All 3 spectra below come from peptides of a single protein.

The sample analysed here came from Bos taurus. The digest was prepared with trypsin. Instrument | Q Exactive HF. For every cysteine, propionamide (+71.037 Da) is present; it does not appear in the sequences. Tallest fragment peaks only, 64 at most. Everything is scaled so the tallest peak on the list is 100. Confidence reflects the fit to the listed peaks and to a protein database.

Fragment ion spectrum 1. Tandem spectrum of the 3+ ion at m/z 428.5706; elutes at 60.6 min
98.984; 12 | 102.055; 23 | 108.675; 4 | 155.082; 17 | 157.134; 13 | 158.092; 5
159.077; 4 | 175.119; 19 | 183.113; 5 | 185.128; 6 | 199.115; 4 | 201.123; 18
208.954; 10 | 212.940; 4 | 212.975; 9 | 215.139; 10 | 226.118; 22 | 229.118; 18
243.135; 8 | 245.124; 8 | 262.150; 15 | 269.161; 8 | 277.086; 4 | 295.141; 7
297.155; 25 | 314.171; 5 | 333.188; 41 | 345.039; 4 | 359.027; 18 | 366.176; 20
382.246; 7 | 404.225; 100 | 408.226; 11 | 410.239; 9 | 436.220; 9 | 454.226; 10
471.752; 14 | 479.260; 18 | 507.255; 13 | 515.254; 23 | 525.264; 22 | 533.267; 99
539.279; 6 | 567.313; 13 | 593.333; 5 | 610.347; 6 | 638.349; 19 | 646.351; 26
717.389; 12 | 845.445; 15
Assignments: 175.119 (y1); 262.150 (y2); 333.188 (y3); 404.225 (y4); 533.267 (y5); 646.351 (y6); 717.389 (y7); 845.445 (y9); 471.752 (y10²⁺); 229.118 (b2); 567.313 (b6); 638.349 (b7); 158.092 (y1-NH3); 245.124 (y2-NH3); 515.254 (y5-H2O); 201.123 (a2); 155.082 (internal-PG); 157.134 (internal-AL-CO); 159.077 (internal-AS); 185.128 (internal-AL); 215.139 (internal-LE-CO); 226.118 (internal-PGA); 243.135 (internal-LE); 297.155 (internal-PGAA); 314.171 (internal-ALE); 410.239 (internal-PGAAL); 539.279 (internal-PGAALE); 102.055 (imm(E))
Rank 1: LDLPGAALEAASR (near certain)

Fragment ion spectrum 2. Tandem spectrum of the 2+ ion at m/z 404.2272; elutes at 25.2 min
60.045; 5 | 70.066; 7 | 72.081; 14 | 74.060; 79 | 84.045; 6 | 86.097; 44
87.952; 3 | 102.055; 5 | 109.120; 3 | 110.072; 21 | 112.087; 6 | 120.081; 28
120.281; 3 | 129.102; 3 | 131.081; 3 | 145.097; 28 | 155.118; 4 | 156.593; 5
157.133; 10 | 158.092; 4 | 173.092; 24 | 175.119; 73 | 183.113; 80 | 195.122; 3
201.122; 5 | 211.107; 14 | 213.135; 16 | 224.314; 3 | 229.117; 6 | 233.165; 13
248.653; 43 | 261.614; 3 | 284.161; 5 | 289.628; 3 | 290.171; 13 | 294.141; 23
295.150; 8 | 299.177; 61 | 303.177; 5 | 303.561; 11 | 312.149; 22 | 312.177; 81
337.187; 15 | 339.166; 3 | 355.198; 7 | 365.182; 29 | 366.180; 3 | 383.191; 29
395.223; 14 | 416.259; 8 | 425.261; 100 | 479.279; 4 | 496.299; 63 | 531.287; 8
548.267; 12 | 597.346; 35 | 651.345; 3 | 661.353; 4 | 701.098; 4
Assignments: 175.119 (y1); 312.177 (y2); 425.261 (y3); 496.299 (y4); 248.653 (y4²⁺); 597.346 (y5); 299.177 (y5²⁺); 211.107 (b2); 383.191 (b4); 158.092 (y1-NH3); 295.150 (y2-NH3); 290.171 (y5-H2O²⁺); 294.141 (b3-H2O); 365.182 (b4-H2O); 84.045 (a1); 183.113 (a2); 284.161 (a3); 355.198 (a4); 395.223 (prec-H2O²⁺); 145.097 (internal-TA-CO); 173.092 (internal-TA); 201.122 (internal-VT); 72.081 (imm(V)); 74.060 (imm(T)); 86.097 (imm(L/I)); 110.072 (imm(H)); 112.087 (imm(R-NH3))
Rank 1: (pyro)-QVTALHR (near certain)

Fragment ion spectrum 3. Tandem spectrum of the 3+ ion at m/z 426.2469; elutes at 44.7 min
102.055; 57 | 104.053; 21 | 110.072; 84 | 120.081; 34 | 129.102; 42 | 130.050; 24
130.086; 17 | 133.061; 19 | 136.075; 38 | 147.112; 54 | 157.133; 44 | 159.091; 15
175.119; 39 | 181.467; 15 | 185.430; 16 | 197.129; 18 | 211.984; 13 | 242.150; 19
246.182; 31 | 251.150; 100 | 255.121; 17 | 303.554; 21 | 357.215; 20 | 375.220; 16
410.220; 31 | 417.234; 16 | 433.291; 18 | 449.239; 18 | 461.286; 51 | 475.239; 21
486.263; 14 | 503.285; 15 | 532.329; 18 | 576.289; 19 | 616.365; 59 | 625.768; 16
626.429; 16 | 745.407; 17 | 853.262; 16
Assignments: 147.112 (y1); 246.182 (y2); 375.220 (y3); 503.285 (y4); 616.365 (y5); 745.407 (y6); 251.150 (b2); 461.286 (b4); 532.329 (b5); 129.102 (y1-H2O); 130.086 (y1-NH3); 357.215 (y3-H2O); 486.263 (y4-NH3); 433.291 (a4); 242.150 (internal-LQ); 102.055 (imm(E)); 110.072 (imm(H))
Rank 1: HLPLAELQEVK (near certain)

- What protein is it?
  Beta-ureidopropionase 1 (UPB1, A0A3Q1MFR9).

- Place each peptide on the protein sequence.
  HLPLAELQEVK (16-26), LDLPGAALEAASR (37-49), QVTALHR (92-98).

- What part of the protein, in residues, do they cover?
  7% coverage, from 31 of 435 residues.